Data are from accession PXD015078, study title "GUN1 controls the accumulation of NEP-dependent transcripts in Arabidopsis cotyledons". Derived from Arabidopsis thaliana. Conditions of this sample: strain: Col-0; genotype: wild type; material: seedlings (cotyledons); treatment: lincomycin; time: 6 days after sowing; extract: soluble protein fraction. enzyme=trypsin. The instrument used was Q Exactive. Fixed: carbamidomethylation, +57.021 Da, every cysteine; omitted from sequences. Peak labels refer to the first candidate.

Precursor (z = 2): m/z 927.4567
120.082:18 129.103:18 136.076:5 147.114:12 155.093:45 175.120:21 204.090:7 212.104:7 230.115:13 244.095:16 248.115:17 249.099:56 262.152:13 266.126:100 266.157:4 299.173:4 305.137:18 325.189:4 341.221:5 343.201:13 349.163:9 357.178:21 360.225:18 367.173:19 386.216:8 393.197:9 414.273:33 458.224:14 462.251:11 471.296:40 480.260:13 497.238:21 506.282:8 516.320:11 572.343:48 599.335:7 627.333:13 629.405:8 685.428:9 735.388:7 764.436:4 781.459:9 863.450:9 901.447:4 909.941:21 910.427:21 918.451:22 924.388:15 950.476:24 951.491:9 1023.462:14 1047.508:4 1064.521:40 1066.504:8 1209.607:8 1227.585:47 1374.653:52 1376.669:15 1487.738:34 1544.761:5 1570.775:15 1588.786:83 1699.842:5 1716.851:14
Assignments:
m/z 175.120: y1
m/z 262.152: y2
m/z 393.197: y3
m/z 506.282: y4
m/z 735.388: y6
m/z 863.450: y7
m/z 950.476: y8
m/z 1064.521: y9
m/z 1227.585: y10
m/z 1374.653: y11
m/z 1487.738: y12
m/z 1588.786: y13
m/z 1716.851: y14
m/z 266.126: b2
m/z 367.173: b3
m/z 480.260: b4
m/z 627.333: b5
m/z 1570.775: y13-H2O
m/z 248.115: b2-H2O
m/z 249.099: b2-NH3
m/z 349.163: b3-H2O
m/z 462.251: b4-H2O
m/z 599.335: a5
m/z 918.451: precursor-H2O++
m/z 212.104: internal-QT-H2O
m/z 230.115: internal-QT
m/z 325.189: internal-QTL-H2O
m/z 343.201: internal-QTL
m/z 120.082: immonium F
m/z 136.076: immonium Y
Hits:
1. HQTLFYNSQTQLMSR, probability 0.99
Modified residues: none; Formula: C80H124N24O25S; Theoretical neutral mass: 1852.8890 Da; Share of listed intensity explained: 58%; Cleavages seen: 13 of 14; Residues whose order the peaks leave open: T10-Q11